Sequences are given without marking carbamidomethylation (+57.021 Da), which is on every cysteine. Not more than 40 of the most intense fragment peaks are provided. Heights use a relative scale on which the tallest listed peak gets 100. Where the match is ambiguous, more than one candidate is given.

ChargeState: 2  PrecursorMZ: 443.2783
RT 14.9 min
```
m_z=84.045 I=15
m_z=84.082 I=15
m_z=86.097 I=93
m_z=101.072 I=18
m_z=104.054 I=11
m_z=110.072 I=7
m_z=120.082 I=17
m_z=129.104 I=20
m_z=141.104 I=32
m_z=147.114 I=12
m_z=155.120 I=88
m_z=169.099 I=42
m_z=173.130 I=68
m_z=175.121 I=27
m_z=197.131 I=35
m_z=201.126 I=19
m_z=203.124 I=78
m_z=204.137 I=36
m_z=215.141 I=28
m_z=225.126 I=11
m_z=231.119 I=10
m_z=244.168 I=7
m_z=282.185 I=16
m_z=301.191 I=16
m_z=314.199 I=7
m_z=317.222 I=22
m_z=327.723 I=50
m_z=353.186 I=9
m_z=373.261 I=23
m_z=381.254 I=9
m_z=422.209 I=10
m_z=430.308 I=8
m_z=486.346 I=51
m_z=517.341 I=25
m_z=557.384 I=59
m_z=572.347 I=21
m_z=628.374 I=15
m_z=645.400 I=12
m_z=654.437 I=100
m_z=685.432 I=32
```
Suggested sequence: SIIGTIGPK
How sure: leaning, 80%
Also possible: something else (doubtful, 20%)
Neutral mass: 884.542 Da
What each peak is: 147.114: y1 +K | 244.168: y2 +P | 301.191: y3 +G | 572.347: y6 +GTI | 685.432: y7 +I | 201.126: b2 +SI | 129.104: y1-H2O | 173.130: a2 | 84.082: imm(K-NH3) | 86.097: imm(L/I)
Further peaks fit a co-eluting peptide: VMPAIVVR (2+, m/z 442.77): 175.121: y1 | 231.119: b2 | 373.261: y3 | 486.346: y4 | 557.384: y5 | 654.437: y6

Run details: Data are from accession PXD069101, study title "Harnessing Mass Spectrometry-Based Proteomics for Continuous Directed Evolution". Biological source: Saccharomyces cerevisiae. The sample: method: nano C18 LC, Orbitrap Fusion DDA, label-free. Peptides were produced with trypsin as the protease. Dissociation method: HCD.